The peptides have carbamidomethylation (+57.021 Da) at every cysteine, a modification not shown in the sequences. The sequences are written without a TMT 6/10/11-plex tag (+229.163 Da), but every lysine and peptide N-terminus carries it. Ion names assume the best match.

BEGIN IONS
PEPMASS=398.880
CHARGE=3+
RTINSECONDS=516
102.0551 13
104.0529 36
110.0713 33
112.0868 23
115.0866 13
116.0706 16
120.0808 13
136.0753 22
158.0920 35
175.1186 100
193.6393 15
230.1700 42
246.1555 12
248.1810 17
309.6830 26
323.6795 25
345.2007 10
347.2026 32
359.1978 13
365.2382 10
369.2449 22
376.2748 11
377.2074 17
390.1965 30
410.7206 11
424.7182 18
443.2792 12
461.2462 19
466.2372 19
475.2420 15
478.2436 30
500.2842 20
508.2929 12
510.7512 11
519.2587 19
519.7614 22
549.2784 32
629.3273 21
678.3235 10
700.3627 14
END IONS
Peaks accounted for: 175.1186 y1 +R, 246.1555 y2 +A, 347.2026 y3 +T, 478.2436 y4 +M, 549.2784 y5 +A, 678.3235 y6 +E, 193.6393 b1(2+) +R, 323.6795 b3(2+) +ME, 359.1978 b4(2+) +A, 424.7182 b5(2+) +M, 475.2420 b6(2+) +T, 158.0920 y1-NH3, 500.2842 b2-NH3, 629.3273 b3-NH3, 700.3627 b4-NH3, 466.2372 b6-H2O(2+), 102.0551 imm. E, 104.0529 imm. M, 112.0868 imm. R-NH3, 230.1700 whole tag
Putative IDs:
  RMEAMTAR, confident
Mods: only the fixed ones; Chemical formula: C45[13C]4H88N15[15N]O14S2; Monoisotopic mass: 1193.6212 Da; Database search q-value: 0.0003; Measured neutral mass: 1193.618 Da; Residues the ladder does not order: none

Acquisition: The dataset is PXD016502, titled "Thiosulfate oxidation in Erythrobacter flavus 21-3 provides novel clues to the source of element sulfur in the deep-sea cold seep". Taxon: Qipengyuania flava. Protease: trypsin. Instrument and fragmentation method: Q Exactive Plus, HCD.